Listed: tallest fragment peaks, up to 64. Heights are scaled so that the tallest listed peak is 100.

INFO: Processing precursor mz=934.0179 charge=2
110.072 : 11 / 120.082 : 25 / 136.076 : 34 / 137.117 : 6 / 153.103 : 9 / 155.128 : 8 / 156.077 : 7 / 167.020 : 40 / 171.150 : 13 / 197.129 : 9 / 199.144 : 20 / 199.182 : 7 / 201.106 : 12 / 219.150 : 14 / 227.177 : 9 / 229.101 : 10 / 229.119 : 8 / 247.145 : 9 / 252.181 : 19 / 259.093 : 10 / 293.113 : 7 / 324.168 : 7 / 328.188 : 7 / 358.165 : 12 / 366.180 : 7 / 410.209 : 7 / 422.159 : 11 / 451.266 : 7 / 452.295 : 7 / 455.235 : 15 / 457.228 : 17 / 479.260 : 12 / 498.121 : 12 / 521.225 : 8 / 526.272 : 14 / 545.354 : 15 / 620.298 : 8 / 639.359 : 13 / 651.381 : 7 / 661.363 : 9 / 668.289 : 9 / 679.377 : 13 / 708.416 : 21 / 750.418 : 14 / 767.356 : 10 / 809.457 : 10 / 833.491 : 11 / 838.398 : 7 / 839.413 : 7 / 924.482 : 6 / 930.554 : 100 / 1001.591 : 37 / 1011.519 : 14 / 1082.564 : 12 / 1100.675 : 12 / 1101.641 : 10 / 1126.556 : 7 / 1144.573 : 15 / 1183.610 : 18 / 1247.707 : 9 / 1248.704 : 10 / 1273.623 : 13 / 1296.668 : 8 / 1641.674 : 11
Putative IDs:
1. VVEEYFVAPPGNISLPK(+8.01), 90%
Modified residues: a heavy SILAC label on K17
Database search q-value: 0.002
Protein: Glutamyl-tRNA(Gln) amidotransferase subunit C, mitochondrial (GATC, O43716)
Species: Homo sapiens
Observed mass: 1866.021 Da
Peak annotations:
110.072 : 11 ? / 120.082 : 25 F immonium / 136.076 : 34 Y immonium / 137.117 : 6 y_1-18 / 153.103 : 9 ? / 155.128 : 8 y_1 / 156.077 : 7 ? / 167.020 : 40 ? / 171.150 : 13 a_2 / 197.129 : 9 ? / 199.144 : 20 b_2 / 199.182 : 7 ? / 201.106 : 12 ? / 219.150 : 14 ? / 227.177 : 9 ? / 229.101 : 10 ? / 229.119 : 8 ? / 247.145 : 9 ? / 252.181 : 19 y_2 / 259.093 : 10 ? / 293.113 : 7 ? / 324.168 : 7 ? / 328.188 : 7 b_3 / 358.165 : 12 int. VEE / 366.180 : 7 int. PPGN / 410.209 : 7 int. YFV / 422.159 : 11 int. EEY / 451.266 : 7 ? / 452.295 : 7 y_4 / 455.235 : 15 ? / 457.228 : 17 b_4 / 479.260 : 12 int. PPGNI / 498.121 : 12 ? / 521.225 : 8 int. VEEY / 526.272 : 14 ? / 545.354 : 15 ? / 620.298 : 8 b_5 / 639.359 : 13 ? / 651.381 : 7 ? / 661.363 : 9 ? / 668.289 : 9 ? / 679.377 : 13 ? / 708.416 : 21 ? / 750.418 : 14 ? / 767.356 : 10 b_6 / 809.457 : 10 ? / 833.491 : 11 y_8 / 838.398 : 7 ? / 839.413 : 7 ? / 924.482 : 6 ? / 930.554 : 100 y_9 / 1001.591 : 37 y_10 / 1011.519 : 14 ? / 1082.564 : 12 ? / 1100.675 : 12 y_11 / 1101.641 : 10 ? / 1126.556 : 7 ? / 1144.573 : 15 ? / 1183.610 : 18 ? / 1247.707 : 9 y_12 / 1248.704 : 10 y_12 13C / 1273.623 : 13 ? / 1296.668 : 8 ? / 1641.674 : 11 ?

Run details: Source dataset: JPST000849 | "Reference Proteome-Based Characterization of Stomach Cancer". Species sampled: Homo sapiens. Experimental condition: strain: SNU-16; material: cells; health: stomach cancer; fraction: fraction 6. Digestion enzyme: trypsin. Recorded with HCD fragmentation (instrument: Q Exactive).